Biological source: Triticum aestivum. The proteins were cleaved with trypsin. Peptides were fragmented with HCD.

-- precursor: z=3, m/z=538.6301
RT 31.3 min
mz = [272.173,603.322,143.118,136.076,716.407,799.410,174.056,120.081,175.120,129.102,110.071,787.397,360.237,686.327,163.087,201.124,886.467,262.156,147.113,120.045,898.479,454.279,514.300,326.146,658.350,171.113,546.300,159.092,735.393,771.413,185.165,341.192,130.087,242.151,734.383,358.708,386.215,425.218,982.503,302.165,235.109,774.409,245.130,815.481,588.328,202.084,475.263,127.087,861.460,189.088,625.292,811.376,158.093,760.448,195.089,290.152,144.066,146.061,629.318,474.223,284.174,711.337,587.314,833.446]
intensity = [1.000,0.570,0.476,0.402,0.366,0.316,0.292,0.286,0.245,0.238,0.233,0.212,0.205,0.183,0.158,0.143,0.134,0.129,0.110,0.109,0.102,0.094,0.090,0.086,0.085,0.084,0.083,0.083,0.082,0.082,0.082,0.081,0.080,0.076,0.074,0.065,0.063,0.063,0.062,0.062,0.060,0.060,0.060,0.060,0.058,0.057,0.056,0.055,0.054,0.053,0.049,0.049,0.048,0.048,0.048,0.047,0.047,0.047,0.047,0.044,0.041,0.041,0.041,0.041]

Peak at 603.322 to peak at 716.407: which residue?
The distance between the peaks is 113.085, which fits the residue mass of leucine or isoleucine (L/I), 113.084.

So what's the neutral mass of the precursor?
1612.868 Da, calculated as (m/z − 1.00728) × 3.

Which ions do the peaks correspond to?
mz,ion
603.322,y(6)
716.407,y(7)
799.410,b(8)
120.081,imm F
175.120,y(1)
110.071,imm H
360.237,y(3)
686.327,b(7)
898.479,b(9)
326.146,b(3)
546.300,y(5)
771.413,a(8)
242.151,internal LGA
358.708,y(7)(2+)
425.218,b(4)
302.165,y(6)(2+)
815.481,y(8)
475.263,y(4)
189.088,b(2)
158.093,y(1)-NH3

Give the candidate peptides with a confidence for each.
TSHVGFGLVLGADGKR
Certainty: 0.99
Close rivals: none close

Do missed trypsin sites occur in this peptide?
Missed cleavage count: 1; located after K15.

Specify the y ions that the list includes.
y1, y3, y4, y5, y6, y7 and y8.